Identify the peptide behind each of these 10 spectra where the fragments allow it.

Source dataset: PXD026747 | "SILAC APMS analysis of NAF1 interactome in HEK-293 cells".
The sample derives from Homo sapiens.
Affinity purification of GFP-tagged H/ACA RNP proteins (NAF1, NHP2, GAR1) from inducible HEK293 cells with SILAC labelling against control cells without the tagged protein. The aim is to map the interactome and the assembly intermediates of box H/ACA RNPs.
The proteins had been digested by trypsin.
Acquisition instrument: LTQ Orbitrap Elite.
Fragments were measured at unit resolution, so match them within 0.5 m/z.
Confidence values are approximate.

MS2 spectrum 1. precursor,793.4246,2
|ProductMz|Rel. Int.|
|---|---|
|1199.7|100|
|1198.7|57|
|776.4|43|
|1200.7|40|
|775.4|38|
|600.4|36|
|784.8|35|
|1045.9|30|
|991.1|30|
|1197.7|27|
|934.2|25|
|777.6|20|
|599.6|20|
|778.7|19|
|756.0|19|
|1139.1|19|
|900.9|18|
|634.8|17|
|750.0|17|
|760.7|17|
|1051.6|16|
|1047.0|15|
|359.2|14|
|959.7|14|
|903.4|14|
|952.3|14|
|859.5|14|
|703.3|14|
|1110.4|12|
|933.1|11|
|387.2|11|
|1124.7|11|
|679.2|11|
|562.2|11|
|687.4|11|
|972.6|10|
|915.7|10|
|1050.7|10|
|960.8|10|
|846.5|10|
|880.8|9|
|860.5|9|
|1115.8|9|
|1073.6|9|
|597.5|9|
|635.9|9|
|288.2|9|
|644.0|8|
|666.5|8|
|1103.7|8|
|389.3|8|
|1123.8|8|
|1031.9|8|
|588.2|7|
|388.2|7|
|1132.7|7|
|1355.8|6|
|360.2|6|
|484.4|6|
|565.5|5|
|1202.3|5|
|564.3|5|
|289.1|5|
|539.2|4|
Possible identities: none found

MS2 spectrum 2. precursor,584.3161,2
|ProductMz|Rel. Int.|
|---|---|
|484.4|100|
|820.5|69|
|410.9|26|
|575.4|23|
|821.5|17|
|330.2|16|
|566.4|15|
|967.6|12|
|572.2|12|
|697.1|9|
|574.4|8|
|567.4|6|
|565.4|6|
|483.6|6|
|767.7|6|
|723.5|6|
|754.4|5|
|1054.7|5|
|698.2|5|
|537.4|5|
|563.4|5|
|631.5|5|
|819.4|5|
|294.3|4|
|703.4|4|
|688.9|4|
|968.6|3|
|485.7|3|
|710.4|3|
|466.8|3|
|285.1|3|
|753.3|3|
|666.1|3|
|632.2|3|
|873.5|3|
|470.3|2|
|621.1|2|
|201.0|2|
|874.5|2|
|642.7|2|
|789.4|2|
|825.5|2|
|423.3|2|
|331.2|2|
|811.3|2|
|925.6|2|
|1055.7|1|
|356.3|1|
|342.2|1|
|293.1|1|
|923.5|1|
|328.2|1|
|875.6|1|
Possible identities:
1. ISFPWNEIR(+6): very high
Explained intensity: 68%
Protein's organism: Homo sapiens
Explained peaks: 294.3 -> y2 | 423.3 -> y3 | 537.4 -> y4 | 723.5 -> y5 | 820.5 -> y6 | 410.9 -> y6 2+ | 967.6 -> y7 | 484.4 -> y7 2+ | 1054.7 -> y8 | 201.0 -> b2 | 631.5 -> b5 | 874.5 -> b7 | 330.2 -> b3-H2O | 575.4 -> precursor-H2O 2+ | 821.5 -> y6 isotope | 875.6 -> b7 isotope | 968.6 -> y7 isotope | 1055.7 -> y8 isotope

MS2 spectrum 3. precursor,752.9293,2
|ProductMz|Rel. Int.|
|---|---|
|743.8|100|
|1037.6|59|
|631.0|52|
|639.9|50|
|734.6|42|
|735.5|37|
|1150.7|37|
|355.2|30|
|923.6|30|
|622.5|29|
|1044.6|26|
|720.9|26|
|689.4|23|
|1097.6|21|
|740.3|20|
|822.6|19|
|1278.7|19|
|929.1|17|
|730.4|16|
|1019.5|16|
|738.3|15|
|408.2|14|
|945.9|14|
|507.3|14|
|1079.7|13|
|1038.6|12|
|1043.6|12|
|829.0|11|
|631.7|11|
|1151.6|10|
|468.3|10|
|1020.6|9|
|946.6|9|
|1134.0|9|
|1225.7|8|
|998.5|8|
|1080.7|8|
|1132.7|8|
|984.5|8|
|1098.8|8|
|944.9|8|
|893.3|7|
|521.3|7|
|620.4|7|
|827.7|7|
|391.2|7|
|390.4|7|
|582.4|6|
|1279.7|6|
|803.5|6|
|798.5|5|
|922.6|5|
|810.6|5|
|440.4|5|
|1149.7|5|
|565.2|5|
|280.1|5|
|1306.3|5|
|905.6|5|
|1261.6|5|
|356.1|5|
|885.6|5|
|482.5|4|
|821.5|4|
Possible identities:
1. IIQINTDSLVQEK(+4): very high
Explained intensity: 62%
Protein's organism: Homo sapiens
Explained peaks: 280.1 -> y2 | 408.2 -> y3 | 507.3 -> y4 | 620.4 -> y5 | 822.6 -> y7 | 923.6 -> y8 | 1037.6 -> y9 | 1150.7 -> y10 | 1278.7 -> y11 | 639.9 -> y11 2+ | 355.2 -> b3 | 468.3 -> b4 | 582.4 -> b5 | 798.5 -> b7 | 885.6 -> b8 | 998.5 -> b9 | 1097.6 -> b10 | 1225.7 -> b11 | 390.4 -> y3-H2O | 391.2 -> y3-NH3 | 689.4 -> y6-H2O | 905.6 -> y8-H2O | 1019.5 -> y9-H2O | 1132.7 -> y10-H2O | 1261.6 -> y11-NH3 | 631.0 -> y11-H2O 2+ | 1079.7 -> b10-H2O | 440.4 -> a4 | 743.8 -> precursor-H2O 2+ | 356.1 -> b3 isotope | 1038.6 -> y9 isotope | 1098.8 -> b10 isotope | 1151.6 -> y10 isotope | 1279.7 -> y11 isotope

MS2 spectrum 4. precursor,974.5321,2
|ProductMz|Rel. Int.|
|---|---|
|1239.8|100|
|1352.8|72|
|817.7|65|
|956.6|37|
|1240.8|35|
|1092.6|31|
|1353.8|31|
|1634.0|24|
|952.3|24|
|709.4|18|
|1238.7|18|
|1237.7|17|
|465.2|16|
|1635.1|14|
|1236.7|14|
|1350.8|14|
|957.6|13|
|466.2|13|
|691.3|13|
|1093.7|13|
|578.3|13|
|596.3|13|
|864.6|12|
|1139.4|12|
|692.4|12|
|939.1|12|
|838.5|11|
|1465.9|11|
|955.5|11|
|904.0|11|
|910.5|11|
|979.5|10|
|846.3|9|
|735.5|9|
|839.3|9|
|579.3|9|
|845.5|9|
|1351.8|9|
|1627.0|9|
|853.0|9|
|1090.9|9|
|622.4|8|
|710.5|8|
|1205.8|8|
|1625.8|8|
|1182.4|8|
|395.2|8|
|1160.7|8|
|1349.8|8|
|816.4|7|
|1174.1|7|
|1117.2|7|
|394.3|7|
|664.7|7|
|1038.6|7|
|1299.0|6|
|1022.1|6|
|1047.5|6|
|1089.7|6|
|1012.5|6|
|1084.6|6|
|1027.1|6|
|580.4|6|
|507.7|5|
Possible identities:
1. ENAPAIIFIDEIDAIATK(+4): very high
Explained intensity: 59%
Protein's organism: Homo sapiens
Explained peaks: 622.4 -> y6 | 735.5 -> y7 | 864.6 -> y8 | 979.5 -> y9 | 1092.6 -> y10 | 1239.8 -> y11 | 1352.8 -> y12 | 1465.9 -> y13 | 1634.0 -> y15 | 817.7 -> y15 2+ | 853.0 -> y16 2+ | 596.3 -> b6 | 709.4 -> b7 | 1084.6 -> b10 | 1625.8 -> b15 | 394.3 -> b4-H2O | 395.2 -> b4-NH3 | 465.2 -> b5-H2O | 578.3 -> b6-H2O | 691.3 -> b7-H2O | 838.5 -> b8-H2O | 710.5 -> b7 isotope | 1093.7 -> y10 isotope | 1240.8 -> y11 isotope | 1353.8 -> y12 isotope | 1635.1 -> y15 isotope

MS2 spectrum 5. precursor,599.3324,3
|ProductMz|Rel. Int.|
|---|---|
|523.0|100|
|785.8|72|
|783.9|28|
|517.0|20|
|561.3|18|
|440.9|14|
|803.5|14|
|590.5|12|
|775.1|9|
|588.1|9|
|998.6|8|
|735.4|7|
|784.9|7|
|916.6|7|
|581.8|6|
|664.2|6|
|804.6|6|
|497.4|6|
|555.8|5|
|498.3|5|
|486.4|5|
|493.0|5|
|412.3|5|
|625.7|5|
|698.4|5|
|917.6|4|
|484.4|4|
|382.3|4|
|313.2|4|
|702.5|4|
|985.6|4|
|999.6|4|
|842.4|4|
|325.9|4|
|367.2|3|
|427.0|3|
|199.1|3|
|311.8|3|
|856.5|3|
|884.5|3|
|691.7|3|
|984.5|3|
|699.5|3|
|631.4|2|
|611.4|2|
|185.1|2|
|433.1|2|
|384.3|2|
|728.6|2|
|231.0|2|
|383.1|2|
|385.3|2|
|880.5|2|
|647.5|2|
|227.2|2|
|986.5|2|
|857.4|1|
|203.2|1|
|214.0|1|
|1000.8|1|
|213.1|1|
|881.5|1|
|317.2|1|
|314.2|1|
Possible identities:
1. DDPSK(+4)PVHLTAFLGYK(+4): very high
Explained intensity: 47%
Protein's organism: Homo sapiens
Explained peaks: 631.4 -> y5 | 702.5 -> y6 | 803.5 -> y7 | 916.6 -> y8 | 691.7 -> y12 2+ | 783.9 -> y14 2+ | 523.0 -> y14 3+ | 561.3 -> y15 3+ | 880.5 -> b8 | 440.9 -> b8 2+ | 497.4 -> b9 2+ | 517.0 -> y14-H2O 3+ or y14-NH3 3+ | 804.6 -> y7 isotope | 881.5 -> b8 isotope | 917.6 -> y8 isotope

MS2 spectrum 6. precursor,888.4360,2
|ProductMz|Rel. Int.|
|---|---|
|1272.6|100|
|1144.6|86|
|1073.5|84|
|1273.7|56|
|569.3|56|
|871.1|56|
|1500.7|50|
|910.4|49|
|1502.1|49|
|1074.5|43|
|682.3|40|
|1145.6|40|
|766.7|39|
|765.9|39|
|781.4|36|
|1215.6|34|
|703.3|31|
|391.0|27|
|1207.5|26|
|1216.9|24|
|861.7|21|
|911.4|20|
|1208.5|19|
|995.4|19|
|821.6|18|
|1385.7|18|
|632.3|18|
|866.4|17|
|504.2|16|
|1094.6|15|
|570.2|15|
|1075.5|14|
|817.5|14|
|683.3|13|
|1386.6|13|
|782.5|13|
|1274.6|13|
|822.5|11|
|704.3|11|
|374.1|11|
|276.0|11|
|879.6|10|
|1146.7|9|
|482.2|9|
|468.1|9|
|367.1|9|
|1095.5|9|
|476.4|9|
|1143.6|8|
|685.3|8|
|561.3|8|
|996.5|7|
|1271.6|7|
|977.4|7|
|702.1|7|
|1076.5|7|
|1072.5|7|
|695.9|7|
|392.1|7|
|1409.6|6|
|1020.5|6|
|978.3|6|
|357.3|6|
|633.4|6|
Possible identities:
1. FQDLGAAYEVLSDSEK(+4): very high
Explained intensity: 73%
Protein's organism: Homo sapiens
Explained peaks: 367.1 -> y3 | 482.2 -> y4 | 569.3 -> y5 | 682.3 -> y6 | 781.4 -> y7 | 910.4 -> y8 | 1073.5 -> y9 | 1144.6 -> y10 | 1215.6 -> y11 | 1272.6 -> y12 | 1385.7 -> y13 | 1500.7 -> y14 | 391.0 -> b3 | 504.2 -> b4 | 561.3 -> b5 | 632.3 -> b6 | 703.3 -> b7 | 866.4 -> b8 | 995.4 -> b9 | 1094.6 -> b10 | 1207.5 -> b11 | 1409.6 -> b13 | 374.1 -> b3-NH3 | 685.3 -> b7-H2O | 977.4 -> b9-H2O | 879.6 -> precursor-H2O 2+ | 392.1 -> b3 isotope | 570.2 -> y5 isotope | 633.4 -> b6 isotope | 683.3 -> y6 isotope | 704.3 -> b7 isotope | 782.5 -> y7 isotope | 911.4 -> y8 isotope | 996.5 -> b9 isotope | 1074.5 -> y9 isotope | 1095.5 -> b10 isotope | 1145.6 -> y10 isotope | 1208.5 -> b11 isotope | 1273.7 -> y12 isotope | 1386.6 -> y13 isotope

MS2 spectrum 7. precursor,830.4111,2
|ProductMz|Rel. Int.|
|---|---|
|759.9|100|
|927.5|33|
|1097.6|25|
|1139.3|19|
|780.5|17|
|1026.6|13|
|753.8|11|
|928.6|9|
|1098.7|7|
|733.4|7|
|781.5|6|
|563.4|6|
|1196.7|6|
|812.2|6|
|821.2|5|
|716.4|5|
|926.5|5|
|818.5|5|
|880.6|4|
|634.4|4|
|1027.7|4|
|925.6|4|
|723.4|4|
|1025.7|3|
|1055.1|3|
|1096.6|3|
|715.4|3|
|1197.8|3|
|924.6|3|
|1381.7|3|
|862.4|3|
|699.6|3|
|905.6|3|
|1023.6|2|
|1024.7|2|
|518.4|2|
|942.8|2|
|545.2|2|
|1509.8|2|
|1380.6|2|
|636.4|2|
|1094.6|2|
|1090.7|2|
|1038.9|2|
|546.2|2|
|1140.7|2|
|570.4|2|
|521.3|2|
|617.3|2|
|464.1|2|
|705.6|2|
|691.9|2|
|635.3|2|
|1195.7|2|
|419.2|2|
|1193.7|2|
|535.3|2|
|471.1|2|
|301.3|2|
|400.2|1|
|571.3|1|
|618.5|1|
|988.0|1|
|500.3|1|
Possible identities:
1. YDGQVAVFGSDLQEK(+4): very high
Explained intensity: 45%
Protein's organism: Homo sapiens
Explained peaks: 636.4 -> y5 | 723.4 -> y6 | 780.5 -> y7 | 927.5 -> y8 | 1026.6 -> y9 | 1097.6 -> y10 | 1196.7 -> y11 | 1381.7 -> y13 | 563.4 -> b5 | 634.4 -> b6 | 733.4 -> b7 | 880.6 -> b8 | 1380.6 -> b13 | 1509.8 -> b14 | 545.2 -> b5-H2O | 617.3 -> b6-NH3 | 715.4 -> b7-H2O | 716.4 -> b7-NH3 | 862.4 -> b8-H2O | 635.3 -> b6 isotope | 781.5 -> y7 isotope | 928.6 -> y8 isotope | 1027.7 -> y9 isotope | 1098.7 -> y10 isotope | 1197.8 -> y11 isotope

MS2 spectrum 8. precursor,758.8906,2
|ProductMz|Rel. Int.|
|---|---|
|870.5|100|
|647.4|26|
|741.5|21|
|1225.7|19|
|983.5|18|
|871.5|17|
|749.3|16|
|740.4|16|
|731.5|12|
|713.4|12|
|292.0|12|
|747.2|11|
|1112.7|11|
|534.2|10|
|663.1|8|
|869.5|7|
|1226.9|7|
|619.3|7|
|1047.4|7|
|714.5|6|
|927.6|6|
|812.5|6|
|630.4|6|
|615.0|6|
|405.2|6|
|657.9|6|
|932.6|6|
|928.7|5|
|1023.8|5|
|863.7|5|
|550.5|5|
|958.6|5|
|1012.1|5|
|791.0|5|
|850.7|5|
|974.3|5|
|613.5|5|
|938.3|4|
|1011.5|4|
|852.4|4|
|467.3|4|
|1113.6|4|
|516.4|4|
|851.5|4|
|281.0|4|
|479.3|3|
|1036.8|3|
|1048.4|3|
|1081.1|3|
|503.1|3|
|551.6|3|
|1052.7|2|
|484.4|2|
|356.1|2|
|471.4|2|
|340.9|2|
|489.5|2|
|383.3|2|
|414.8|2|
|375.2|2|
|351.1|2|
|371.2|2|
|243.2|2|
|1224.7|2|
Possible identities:
1. YQLEIPENFTTR(+6): high
Explained intensity: 50%
Protein's organism: Homo sapiens
Explained peaks: 383.3 -> y3 | 870.5 -> y7 | 983.5 -> y8 | 1112.7 -> y9 | 1225.7 -> y10 | 613.5 -> y10 2+ | 292.0 -> b2 | 405.2 -> b3 | 534.2 -> b4 | 647.4 -> b5 | 852.4 -> y7-H2O | 516.4 -> b4-H2O | 630.4 -> b5-NH3 | 619.3 -> a5 | 871.5 -> y7 isotope | 1113.6 -> y9 isotope | 1226.9 -> y10 isotope

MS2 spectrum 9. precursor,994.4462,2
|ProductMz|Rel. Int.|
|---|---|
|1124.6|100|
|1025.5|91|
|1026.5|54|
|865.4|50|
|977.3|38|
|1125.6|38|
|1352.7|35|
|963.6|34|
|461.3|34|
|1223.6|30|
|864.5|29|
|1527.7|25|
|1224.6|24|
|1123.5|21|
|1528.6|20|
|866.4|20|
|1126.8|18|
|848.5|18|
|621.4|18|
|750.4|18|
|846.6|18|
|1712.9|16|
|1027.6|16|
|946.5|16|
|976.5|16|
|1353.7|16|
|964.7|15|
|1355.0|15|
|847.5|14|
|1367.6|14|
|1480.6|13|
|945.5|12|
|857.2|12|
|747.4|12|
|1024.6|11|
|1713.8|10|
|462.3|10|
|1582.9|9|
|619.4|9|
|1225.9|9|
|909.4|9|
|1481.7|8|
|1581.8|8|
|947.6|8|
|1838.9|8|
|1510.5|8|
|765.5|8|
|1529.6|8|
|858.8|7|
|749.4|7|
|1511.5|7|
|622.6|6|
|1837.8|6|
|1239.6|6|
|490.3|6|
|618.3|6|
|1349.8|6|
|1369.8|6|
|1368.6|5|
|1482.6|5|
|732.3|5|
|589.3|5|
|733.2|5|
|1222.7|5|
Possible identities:
1. FQMTQEVVC(cam)DEC(cam)PNVK(+4): very high
Explained intensity: 77%
Protein's organism: Homo sapiens
Explained peaks: 461.3 -> y4 | 621.4 -> y5 | 750.4 -> y6 | 865.4 -> y7 | 1025.5 -> y8 | 1124.6 -> y9 | 1223.6 -> y10 | 1352.7 -> y11 | 1581.8 -> y13 | 1712.9 -> y14 | 857.2 -> y14 2+ | 765.5 -> b6 | 864.5 -> b7 | 963.6 -> b8 | 1123.5 -> b9 | 1367.6 -> b11 | 1527.7 -> b12 | 1837.8 -> b15 | 490.3 -> b4-H2O | 618.3 -> b5-H2O | 619.4 -> b5-NH3 | 747.4 -> b6-H2O | 846.6 -> b7-H2O | 945.5 -> b8-H2O | 946.5 -> b8-NH3 | 1349.8 -> b11-H2O | 462.3 -> y4 isotope | 866.4 -> y7 isotope | 947.6 -> b8-NH3 isotope | 964.7 -> b8 isotope | 1026.5 -> y8 isotope | 1125.6 -> y9 isotope | 1224.6 -> y10 isotope | 1353.7 -> y11 isotope | 1368.6 -> b11 isotope | 1528.6 -> b12 isotope | 1582.9 -> y13 isotope | 1713.8 -> y14 isotope | 1838.9 -> b15 isotope

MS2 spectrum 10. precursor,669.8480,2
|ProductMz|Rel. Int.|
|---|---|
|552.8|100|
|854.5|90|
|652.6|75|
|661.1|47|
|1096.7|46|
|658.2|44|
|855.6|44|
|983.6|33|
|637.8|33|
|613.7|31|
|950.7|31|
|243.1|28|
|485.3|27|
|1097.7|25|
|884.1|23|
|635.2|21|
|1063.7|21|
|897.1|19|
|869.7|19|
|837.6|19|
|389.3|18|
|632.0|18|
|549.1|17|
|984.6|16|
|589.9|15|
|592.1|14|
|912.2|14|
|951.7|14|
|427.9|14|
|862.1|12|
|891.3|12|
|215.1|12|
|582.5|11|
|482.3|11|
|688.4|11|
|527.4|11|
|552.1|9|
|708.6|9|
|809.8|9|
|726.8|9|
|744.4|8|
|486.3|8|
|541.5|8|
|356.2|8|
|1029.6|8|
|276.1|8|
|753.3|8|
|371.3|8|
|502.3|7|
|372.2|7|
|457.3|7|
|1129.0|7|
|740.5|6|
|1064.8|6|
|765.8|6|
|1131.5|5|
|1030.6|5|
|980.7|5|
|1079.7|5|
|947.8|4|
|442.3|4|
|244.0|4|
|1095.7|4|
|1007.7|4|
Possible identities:
1. LEIEPEWAYGK(+4): very high
Explained intensity: 42%
Protein's organism: Homo sapiens
Explained peaks: 371.3 -> y3 | 442.3 -> y4 | 854.5 -> y7 | 427.9 -> y7 2+ | 983.6 -> y8 | 1096.7 -> y9 | 549.1 -> y9 2+ | 613.7 -> y10 2+ | 243.1 -> b2 | 356.2 -> b3 | 485.3 -> b4 | 582.5 -> b5 | 1131.5 -> b9 | 740.5 -> y6-NH3 | 1079.7 -> y9-NH3 | 215.1 -> a2 | 457.3 -> a4 | 661.1 -> precursor-H2O 2+ | 486.3 -> b4 isotope | 855.6 -> y7 isotope | 984.6 -> y8 isotope | 1097.7 -> y9 isotope